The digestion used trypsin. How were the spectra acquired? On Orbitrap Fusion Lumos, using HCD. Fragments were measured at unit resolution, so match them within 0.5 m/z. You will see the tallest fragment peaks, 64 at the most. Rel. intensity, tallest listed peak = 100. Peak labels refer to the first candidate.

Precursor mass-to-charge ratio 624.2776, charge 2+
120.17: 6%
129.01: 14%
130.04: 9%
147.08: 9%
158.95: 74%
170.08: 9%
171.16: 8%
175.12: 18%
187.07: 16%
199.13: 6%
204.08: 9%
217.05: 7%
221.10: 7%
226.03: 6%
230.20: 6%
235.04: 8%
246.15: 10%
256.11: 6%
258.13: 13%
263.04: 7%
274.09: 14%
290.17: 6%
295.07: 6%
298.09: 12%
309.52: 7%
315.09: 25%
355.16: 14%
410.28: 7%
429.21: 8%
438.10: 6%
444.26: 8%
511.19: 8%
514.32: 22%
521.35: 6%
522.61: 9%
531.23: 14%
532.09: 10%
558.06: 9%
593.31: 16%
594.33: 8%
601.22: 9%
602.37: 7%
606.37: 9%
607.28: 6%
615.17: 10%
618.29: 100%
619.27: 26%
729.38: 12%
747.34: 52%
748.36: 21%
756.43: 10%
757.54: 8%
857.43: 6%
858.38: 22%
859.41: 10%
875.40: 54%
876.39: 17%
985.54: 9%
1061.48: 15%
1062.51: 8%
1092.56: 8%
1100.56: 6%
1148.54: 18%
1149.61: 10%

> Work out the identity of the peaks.
y1 = 175.12 | b2 = 187.07 | y2 = 290.17 | b3-H2O = 355.16 | y4 = 521.35 | y8++ = 531.23 | y5-NH3 = 601.22 | parent-H2O++ = 615.17 | y5 = 618.29 | y5 iso1 = 619.27 | y6 = 747.34 | y6 iso1 = 748.36 | y7-H2O = 857.43 | y7-NH3 = 858.38 | y7-NH3 iso1 = 859.41 | y7 = 875.40 | y7 iso1 = 876.39 | y8 = 1061.48 | y8 iso1 = 1062.51 | y9 = 1148.54 | y9 iso1 = 1149.61

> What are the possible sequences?
VSWQEPQCDR (prob. 99%)

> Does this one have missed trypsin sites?
No site was missed.

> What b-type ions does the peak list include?
b2.

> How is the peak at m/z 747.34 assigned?
The peak at m/z 747.34 belongs to y6, i.e. the last 6 residues (EPQCDR), charge 1+.

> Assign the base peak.
The signal at m/z 618.29 corresponds to y5, namely the last 5 residues (PQCDR), charge 1+.